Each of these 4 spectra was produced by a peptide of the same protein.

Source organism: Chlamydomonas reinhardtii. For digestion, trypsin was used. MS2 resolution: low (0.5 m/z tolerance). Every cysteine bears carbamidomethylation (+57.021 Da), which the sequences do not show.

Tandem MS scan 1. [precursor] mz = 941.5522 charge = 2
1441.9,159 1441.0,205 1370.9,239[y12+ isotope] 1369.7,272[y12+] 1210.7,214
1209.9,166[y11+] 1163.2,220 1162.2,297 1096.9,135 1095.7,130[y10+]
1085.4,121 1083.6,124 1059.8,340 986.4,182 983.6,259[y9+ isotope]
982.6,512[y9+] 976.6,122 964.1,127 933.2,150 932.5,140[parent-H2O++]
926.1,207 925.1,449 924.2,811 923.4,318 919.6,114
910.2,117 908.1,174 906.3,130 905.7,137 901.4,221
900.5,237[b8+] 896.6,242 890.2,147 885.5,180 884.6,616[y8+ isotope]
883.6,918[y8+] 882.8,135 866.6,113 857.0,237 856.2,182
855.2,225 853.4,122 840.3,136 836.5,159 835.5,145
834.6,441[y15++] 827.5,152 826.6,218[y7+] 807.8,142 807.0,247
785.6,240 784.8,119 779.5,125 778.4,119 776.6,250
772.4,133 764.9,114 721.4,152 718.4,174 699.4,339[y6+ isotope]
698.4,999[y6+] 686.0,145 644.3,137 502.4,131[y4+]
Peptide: TLVQACNLVGKPVLLTR
Confidence: confident, 99%
Lower-ranked matches: none

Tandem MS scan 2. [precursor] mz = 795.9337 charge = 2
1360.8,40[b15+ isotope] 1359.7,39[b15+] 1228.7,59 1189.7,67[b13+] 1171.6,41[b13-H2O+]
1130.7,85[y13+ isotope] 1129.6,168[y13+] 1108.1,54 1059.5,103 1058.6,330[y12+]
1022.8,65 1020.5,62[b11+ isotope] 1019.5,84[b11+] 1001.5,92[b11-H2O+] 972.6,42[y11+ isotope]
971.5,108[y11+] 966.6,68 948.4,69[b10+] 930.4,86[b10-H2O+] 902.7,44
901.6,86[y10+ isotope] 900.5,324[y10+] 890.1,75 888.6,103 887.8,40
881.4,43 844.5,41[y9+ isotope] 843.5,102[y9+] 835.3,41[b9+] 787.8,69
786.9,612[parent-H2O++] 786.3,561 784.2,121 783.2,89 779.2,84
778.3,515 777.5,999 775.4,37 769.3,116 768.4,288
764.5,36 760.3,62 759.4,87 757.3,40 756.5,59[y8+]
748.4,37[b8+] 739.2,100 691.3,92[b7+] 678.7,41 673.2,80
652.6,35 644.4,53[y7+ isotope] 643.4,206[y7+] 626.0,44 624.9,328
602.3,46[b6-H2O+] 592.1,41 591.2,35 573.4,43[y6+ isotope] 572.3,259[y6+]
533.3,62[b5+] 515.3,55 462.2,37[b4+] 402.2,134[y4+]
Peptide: FSQVASAGSLAGLGLGR
Confidence: confident, 99%
Lower-ranked matches: none

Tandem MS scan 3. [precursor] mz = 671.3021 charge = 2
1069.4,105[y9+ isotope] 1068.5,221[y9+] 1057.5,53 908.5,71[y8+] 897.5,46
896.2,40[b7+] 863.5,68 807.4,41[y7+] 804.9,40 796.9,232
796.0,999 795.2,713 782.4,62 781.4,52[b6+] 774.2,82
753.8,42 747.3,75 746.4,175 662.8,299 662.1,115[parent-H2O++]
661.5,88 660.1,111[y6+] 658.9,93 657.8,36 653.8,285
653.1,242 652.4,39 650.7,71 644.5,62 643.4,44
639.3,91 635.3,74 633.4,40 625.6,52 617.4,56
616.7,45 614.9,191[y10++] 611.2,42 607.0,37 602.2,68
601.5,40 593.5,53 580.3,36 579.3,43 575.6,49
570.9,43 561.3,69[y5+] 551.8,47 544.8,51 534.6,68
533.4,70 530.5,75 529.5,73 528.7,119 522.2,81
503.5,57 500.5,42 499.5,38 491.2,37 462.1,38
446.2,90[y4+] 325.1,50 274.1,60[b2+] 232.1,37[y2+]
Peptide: LCCTM[+15.9949]VDTLGR
Confidence: confident, 99%
Lower-ranked matches: none

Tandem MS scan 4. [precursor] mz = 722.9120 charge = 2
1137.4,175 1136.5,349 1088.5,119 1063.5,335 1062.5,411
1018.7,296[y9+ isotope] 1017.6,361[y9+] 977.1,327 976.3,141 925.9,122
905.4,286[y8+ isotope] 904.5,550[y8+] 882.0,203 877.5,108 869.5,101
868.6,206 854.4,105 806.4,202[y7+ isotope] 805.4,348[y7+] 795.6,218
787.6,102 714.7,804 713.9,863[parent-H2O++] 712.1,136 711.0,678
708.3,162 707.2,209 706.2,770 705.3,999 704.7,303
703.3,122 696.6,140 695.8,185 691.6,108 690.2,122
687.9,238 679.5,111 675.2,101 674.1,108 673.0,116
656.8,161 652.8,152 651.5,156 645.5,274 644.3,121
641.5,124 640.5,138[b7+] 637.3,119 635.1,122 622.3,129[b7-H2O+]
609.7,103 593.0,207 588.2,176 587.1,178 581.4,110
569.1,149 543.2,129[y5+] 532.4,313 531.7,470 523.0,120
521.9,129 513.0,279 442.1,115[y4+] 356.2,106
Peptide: VGASLIVVYTHTGK
Confidence: confident, 99%
Lower-ranked matches: none

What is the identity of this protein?
Pyruvate kinase (CHLRE_06g280950v5, A0A2K3DPM5).

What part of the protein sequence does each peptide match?
LCCTMVDTLGR (84-94), TLVQACNLVGKPVLLTR (312-328), FSQVASAGSLAGLGLGR (489-505), VGASLIVVYTHTGK (536-549).

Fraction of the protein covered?
Coverage 8% (59/732 residues).